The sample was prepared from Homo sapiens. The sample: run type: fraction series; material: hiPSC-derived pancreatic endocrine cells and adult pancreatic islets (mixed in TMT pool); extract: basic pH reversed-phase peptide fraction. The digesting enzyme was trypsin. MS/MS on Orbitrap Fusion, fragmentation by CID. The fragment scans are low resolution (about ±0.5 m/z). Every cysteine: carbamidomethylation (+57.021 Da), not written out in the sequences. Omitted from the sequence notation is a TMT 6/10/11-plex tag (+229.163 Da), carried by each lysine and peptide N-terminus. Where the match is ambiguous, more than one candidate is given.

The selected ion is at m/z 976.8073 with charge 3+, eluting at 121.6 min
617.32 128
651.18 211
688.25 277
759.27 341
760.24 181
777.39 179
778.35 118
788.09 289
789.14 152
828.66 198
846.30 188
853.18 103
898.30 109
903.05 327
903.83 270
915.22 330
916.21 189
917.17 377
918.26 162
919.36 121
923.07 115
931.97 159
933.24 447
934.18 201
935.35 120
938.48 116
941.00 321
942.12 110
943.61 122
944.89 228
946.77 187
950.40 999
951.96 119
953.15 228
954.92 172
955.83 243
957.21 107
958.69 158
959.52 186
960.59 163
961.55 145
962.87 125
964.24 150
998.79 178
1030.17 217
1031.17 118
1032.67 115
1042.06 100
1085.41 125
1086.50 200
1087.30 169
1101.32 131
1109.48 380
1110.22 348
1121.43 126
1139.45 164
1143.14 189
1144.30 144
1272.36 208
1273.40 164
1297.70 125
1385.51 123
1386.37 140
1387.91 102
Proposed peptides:
1. ASASAAASSPAGGGAEALELLEHCGVCR (confidence 99%)
Calculated mass: 2927.4068 Da; Precursor error: -2.3 ppm; Share of listed intensity explained: 52%; Bond coverage: 13 of 27; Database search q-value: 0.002; Protein's organism: Homo sapiens; Precursor neutral mass: 2927.400 Da; Order not shown by the fragments: A1-A5, P10-A11, G12-A17, L18-E19, C24-V26, C27-R28
Assigned peaks:
651.18,y5
788.09,y6
917.17,y7
1030.17,y8
1143.14,y9
1385.51,y11
1042.06,y20++
1085.41,y21++
617.32,b5
688.25,b6
759.27,b7
846.30,b8
933.24,b9
1101.32,b11
1139.45,b23++
1297.70,b26++
915.22,b9-H2O
828.66,y14++ or b18++
941.00,b20-H2O++ or y18-H2O++
950.40,b20++ or y18++
1272.36,y10 or b14
760.24,b7 isotope
789.14,y6 isotope
916.21,b9-H2O isotope
918.26,y7 isotope
934.18,b9 isotope
1031.17,y8 isotope
1144.30,y9 isotope